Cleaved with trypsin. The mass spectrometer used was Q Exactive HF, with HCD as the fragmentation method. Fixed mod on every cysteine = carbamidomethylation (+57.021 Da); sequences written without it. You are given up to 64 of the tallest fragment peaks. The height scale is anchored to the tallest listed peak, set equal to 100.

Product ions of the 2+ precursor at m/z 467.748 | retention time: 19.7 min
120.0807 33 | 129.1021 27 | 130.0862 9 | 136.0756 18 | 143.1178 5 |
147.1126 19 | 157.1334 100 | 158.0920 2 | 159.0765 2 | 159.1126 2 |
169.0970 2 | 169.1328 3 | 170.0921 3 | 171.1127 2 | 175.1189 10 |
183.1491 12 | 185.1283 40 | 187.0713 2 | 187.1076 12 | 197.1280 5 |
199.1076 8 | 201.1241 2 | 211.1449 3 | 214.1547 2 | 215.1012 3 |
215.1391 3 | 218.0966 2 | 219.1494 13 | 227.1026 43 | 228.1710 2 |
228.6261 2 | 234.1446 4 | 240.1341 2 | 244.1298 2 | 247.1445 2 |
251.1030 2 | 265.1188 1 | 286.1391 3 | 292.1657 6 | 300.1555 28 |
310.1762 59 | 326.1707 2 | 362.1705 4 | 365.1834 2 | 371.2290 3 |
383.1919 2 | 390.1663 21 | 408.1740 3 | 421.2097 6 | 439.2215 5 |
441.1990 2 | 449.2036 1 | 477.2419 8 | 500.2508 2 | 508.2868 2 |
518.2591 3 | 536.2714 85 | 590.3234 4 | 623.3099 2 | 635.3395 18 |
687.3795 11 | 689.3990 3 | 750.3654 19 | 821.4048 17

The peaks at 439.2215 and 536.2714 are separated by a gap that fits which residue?
The residue matching the gap of 97.0499 is proline (P), residue mass 97.0528.

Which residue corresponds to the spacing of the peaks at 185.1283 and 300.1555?
They sit 115.0272 apart, and that matches aspartate (D) (residue mass 115.0269).

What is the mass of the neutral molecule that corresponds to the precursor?
933.481 Da, obtained as 2 × (m/z − 1.00728).

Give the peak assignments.
m/z 147.1126: y_1
m/z 310.1762: y_2
m/z 439.2215: y_3
m/z 536.2714: y_4
m/z 635.3395: y_5
m/z 750.3654: y_6
m/z 821.4048: y_7
m/z 185.1283: b_2
m/z 300.1555: b_3
m/z 129.1021: y_1-H2O
m/z 130.0862: y_1-NH3
m/z 292.1657: y_2-H2O
m/z 421.2097: y_3-H2O
m/z 518.2591: y_4-H2O
m/z 157.1334: a_2
m/z 159.0765: int AD-CO
m/z 169.1328: int VP-CO
m/z 187.0713: int AD
m/z 187.1076: int DV-CO
m/z 197.1280: int VP
m/z 199.1076: int PE-CO
m/z 215.1012: int DV
m/z 227.1026: int PE
m/z 286.1391: int ADV
m/z 326.1707: int VPE
m/z 383.1919: int ADVP
m/z 390.1663: int PEY
m/z 441.1990: int DVPE
m/z 136.0756: immonium Y

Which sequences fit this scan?
LADVPEYK
Confidence in the match: secure, 99%

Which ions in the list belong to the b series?
b2 and b3.

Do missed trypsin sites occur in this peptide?
No site was missed.